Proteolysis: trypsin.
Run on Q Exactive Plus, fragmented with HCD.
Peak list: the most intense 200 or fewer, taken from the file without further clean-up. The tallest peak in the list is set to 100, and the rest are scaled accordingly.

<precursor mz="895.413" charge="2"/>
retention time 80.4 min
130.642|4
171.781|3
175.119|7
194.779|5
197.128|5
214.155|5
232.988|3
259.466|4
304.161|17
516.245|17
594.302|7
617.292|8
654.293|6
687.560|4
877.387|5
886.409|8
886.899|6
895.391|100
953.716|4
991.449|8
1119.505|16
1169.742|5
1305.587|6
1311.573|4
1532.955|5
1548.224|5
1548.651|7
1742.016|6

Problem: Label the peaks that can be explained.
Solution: y1 175.119, a2 214.155, y2 304.161, y4 516.245, y5 617.292, b5-NH3 654.293, parent-H2O++ 886.409, parent-NH3++ 886.899, y8 991.449, y10 1119.505, y11 1305.587, y13 1548.651

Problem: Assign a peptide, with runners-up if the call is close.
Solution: QLENWGATC[+57.0215]ITPDER [confident]